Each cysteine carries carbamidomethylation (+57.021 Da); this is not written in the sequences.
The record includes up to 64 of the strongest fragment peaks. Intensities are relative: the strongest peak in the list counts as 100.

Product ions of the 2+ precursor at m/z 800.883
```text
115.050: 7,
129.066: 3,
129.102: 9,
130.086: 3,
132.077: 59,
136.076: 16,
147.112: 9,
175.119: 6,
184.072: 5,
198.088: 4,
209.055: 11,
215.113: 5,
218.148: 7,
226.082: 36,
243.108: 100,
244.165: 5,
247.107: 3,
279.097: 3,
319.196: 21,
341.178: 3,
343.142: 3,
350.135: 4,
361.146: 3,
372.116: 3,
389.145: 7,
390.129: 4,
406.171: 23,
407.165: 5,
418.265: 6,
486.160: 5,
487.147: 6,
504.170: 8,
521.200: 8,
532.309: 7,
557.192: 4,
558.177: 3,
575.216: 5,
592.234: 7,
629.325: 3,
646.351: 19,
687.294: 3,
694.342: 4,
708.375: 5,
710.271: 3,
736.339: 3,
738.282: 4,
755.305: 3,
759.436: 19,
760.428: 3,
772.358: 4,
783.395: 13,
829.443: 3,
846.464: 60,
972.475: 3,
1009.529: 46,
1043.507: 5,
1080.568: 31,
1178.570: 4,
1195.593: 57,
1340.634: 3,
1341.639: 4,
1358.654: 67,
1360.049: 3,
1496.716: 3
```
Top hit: NQYDAYSLNNVTAK
Confidence in the match: confident, 99%
Theoretical neutral mass: 1599.7529 Da; Cleavages seen: 12 of 13; Protein match: Conserved hypothetical exported protein (pRL70182, Q1M9L4); Residues whose order the peaks leave open: N1-Q2
Assigned peaks:
243.108: b2
1358.654: y12
846.464: y8
1195.593: y11
1009.529: y9
226.082: b2-17
1080.568: y10
406.171: b3
319.196: y3
759.436: y7
646.351: y6
136.076: Y immonium
147.112: y1
129.102: y1-18
521.200: b4
504.170: b4-17
592.234: b5
218.148: y2
389.145: b3-17
532.309: y5
418.265: y4
215.113: a2
1341.639: y12-17
350.135: internal-YDA
1178.570: y11-17
829.443: y8-17
629.325: y6-17
755.305: b6
1340.634: y12-18
130.086: y1-17
279.097: internal-YD

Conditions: Digestion was done with trypsin. Mass spectrometer Orbitrap Exploris 480, fragmentation HCD.